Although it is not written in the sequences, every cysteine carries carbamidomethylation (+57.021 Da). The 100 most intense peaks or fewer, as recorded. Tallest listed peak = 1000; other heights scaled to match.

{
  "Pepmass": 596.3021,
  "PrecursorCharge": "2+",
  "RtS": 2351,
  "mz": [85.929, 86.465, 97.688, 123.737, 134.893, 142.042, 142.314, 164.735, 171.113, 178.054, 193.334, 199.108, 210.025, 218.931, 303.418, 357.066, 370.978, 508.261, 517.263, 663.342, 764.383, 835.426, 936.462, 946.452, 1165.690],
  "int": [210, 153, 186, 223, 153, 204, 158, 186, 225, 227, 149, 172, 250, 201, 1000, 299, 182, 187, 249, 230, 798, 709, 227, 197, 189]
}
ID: GTPTATASAASTR
Conf.: 0.90
Modified residues: none
Formula: C47H82N16O20
Calculated mass: 1190.5891 Da
Intensity explained: 34%
Backbone bonds with an ion: 5 of 12
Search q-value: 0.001
Protein match: East (Dvir\GJ14873, B4MES4)
Protein positions: 432-444
Order taken from the database: G1-T2, A7-R13
Interpreted peaks: y(11)-H2O^2+ at 508.261 | y(11)^2+ at 517.263 | y(7) at 663.342 | y(8) at 764.383 | y(9) at 835.426 | y(10) at 936.462

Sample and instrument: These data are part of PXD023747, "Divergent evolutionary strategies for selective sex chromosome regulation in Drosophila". Organism(s): Drosophila virilis. FLAG pull-down; on-bead trypsin digestion, reduction, alkylation, desalting; Ultimate 3000 nanoLC, 15 cm ReproSil C18-AQ column, 50-min acetonitrile gradient; Q Exactive HF, data-dependent top-10 acquisition, label-free. Recorded for this sample: treatment: FLAG pull-down of MSL2vir-FLAG; extract: anti-FLAG affinity purification, on-bead tryptic digest. The digest was prepared with trypsin. The spectra come from Q Exactive HF, and fragmentation was by HCD.